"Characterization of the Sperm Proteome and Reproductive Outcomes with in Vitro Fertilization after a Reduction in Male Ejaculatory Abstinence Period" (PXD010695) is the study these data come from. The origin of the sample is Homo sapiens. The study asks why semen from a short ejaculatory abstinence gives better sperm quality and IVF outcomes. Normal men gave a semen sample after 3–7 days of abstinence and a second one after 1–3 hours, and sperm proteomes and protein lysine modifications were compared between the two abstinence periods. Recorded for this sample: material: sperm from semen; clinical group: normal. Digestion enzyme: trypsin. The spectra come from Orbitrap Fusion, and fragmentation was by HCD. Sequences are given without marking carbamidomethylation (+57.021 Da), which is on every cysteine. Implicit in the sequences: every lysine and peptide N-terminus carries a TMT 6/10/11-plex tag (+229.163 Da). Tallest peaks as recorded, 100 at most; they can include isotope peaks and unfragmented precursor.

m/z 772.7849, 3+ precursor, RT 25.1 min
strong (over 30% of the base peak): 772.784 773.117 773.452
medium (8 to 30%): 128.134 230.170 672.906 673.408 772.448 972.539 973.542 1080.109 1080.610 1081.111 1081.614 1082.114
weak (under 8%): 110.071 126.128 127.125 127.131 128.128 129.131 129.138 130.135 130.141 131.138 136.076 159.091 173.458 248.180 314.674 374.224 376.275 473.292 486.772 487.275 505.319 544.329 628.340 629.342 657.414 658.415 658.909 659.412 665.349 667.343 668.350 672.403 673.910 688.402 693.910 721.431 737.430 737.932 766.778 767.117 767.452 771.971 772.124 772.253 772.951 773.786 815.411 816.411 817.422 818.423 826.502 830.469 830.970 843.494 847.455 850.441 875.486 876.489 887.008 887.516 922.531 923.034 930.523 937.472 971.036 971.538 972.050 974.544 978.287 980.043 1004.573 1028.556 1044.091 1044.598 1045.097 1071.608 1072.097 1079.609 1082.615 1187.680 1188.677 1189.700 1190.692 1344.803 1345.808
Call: GSVAIWSGKPPICEK (secure, 99%)
Mods: only the fixed ones
Precursor error: +2.1 ppm
Intensity explained: 77%
Source protein: Membrane cofactor protein (CD46, P15529)
Location: 145-159
Measured neutral mass: 2315.333 Da
Fragment annotation:
  773.117 precursor³⁺ 13C
  772.784 precursor³⁺
  773.452 precursor³⁺ 13C2
  972.539 y6
  672.906 b9²⁺
  673.408 b9²⁺ 13C
  230.170 cleaved tag
  973.542 y6 13C
  128.134 tag reporter
  127.125 tag reporter
  127.131 tag reporter
  129.138 tag reporter
  128.128 tag reporter
  130.141 tag reporter
  657.414 b5
  131.138 tag reporter
  486.772 y6²⁺
  376.275 y1
  544.329 b4
  126.128 tag reporter
  129.131 tag reporter
  875.486 y5
  130.135 tag reporter
  487.275 y6²⁺ 13C
  830.469 y10²⁺
  665.349 y3
  773.786 precursor³⁺ 13C3
  1344.803 b9
  473.292 b3
  673.910 b9²⁺ 13C2
  737.430 y9²⁺
  830.970 y10²⁺ 13C
  971.538 b14²⁺ 13C
  693.910 y8²⁺
  843.494 b6
  887.008 y11²⁺
  930.523 b7
  974.544 y6 13C2
  922.531 y12²⁺
  923.034 y12²⁺ 13C
  767.117 precursor-H2O³⁺ 13C
  737.932 y9²⁺ 13C
  826.502 b12²⁺
  887.516 y11²⁺ 13C
  374.224 b2
  767.452 precursor-H2O³⁺ 13C2
  1345.808 b9 13C
  876.489 y5 13C
  658.415 b5 13C
  159.091 imm. W
  505.319 y2
  971.036 b14²⁺
  721.431 b10²⁺
  688.402 internal WSGK
  766.778 precursor-H2O³⁺